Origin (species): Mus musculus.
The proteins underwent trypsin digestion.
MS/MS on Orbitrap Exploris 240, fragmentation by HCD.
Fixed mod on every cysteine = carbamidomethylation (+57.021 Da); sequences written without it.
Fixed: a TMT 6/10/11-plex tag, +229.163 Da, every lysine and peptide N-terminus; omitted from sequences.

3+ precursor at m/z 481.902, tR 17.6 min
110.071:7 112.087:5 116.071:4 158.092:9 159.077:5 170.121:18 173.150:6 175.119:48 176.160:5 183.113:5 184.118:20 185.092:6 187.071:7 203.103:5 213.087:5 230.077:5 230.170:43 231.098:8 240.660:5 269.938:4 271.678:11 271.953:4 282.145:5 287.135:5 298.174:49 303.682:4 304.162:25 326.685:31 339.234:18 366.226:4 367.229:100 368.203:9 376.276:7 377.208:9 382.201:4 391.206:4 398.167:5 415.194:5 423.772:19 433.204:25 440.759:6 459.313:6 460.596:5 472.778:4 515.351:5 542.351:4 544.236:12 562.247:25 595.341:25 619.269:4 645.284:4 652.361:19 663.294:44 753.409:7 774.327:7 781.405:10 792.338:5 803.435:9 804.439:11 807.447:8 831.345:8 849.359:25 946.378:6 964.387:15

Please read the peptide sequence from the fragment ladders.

The precursor m/z of 481.902 at charge 3+ translates to a neutral mass of 1442.684 Da.

Take water plus a proton (19.018) as the start and read the y series from the C-terminus:
y1 175.119: +156.101 = R
y2 304.162: +129.043 = E
y3 433.204: +129.042 = E
y4 562.247: +129.043 = E
y5 663.294: +101.047 = T
y6 792.338: +129.044 = E
y7 849.359: +57.021 = G
y8 964.387: +115.028 = D
What is left from the last y ion to MH+: 479.30 = tentatively H + L/I, after taking off the terminal +229.16, order unknown

b ions in order from the N-terminus, measured from a proton (1.007):
b1 367.229: +366.222 = H with the terminal +229.16
b3 595.341: +228.112 = tentatively D + L/I, or E + V, or M + P, order unknown
b4 652.361: +57.020 = G
b5 781.405: +129.044 = E

b 367.229 plus y 964.387 differs from the neutral mass plus two protons by 113.08 = L/I

Result: HLDGETEEER, 1442.684 Da (calculated). Telling L from I takes more than these masses.

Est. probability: 0.99
Ions assigned:
  110.071 immonium H
  112.087 immonium R-NH3
  158.092 y1-NH3
  159.077 int(GE-CO)
  175.119 y1
  184.118 b1(2+)
  187.071 int(GE)
  203.103 int(ET-CO)
  213.087 int(ET-H2O)
  230.170 intact tag
  231.098 int(ET)
  240.660 b2(2+)
  287.135 y2-NH3
  298.174 b3(2+)
  304.162 y2
  326.685 b4(2+)
  339.234 a1
  367.229 b1
  382.201 b5-H2O(2+)
  391.206 b5(2+)
  415.194 y3-H2O
  433.204 y3
  544.236 y4-H2O
  562.247 y4
  595.341 b3
  645.284 y5-H2O
  652.361 b4
  663.294 y5
  753.409 a5
  774.327 y6-H2O
  781.405 b5
  792.338 y6
  831.345 y7-H2O
  849.359 y7
  946.378 y8-H2O
  964.387 y8